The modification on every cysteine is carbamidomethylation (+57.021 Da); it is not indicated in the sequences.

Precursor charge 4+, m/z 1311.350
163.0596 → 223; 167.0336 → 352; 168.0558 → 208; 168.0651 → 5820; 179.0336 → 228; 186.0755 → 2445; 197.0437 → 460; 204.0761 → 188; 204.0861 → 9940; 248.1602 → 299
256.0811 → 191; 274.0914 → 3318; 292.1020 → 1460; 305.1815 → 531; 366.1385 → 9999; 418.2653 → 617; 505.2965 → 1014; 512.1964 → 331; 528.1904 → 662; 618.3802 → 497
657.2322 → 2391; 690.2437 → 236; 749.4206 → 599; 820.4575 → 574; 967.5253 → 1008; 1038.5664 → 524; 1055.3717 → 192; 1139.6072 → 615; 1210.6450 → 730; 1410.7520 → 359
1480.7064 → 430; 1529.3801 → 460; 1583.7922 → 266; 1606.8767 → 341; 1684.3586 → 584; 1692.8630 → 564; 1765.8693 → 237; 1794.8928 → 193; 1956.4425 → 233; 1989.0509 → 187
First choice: QLAHQSN(+2059.73)STNIFFSPVSIATAFAMLSLGTK with an M+1 precursor
Conf.: 90%
Modified residues: an N-glycan of composition HexNAc4Hex5Fuc1NeuAc1 on N7
Chemical formula: C222H354N42O100S
Neutral mass: 5241.371 Da (M+1 peak)
Residues the ladder does not order: Q1-S14, P15-V16, S17-I18, T29-K30
Peak labels: 168.0651: HexNAc-2H2O, 186.0755: HexNAc-H2O, 204.0861: HexNAc, 248.1602: y2, 274.0914: NeuAc-H2O, 292.1020: NeuAc, 305.1815: y3, 366.1385: HexHexNAc, 418.2653: y4, 505.2965: y5, 512.1964: HexHexNAcFuc, 528.1904: Hex2HexNAc, 618.3802: y6, 657.2322: HexHexNAcNeuAc, 749.4206: y7, 820.4575: y8, 967.5253: y9, 1038.5664: y10, 1139.6072: y11, 1210.6450: y12, 1410.7520: y14, 1606.8767: y16, 1692.8630: Y1^2, 1765.8693: Y1+Fuc^2, 1956.4425: Y4^2

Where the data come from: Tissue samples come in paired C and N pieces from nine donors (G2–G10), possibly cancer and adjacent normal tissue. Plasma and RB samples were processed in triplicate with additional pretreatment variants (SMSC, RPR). The sample: material: plasma. For digestion, trypsin was used. Frag. method: HCD.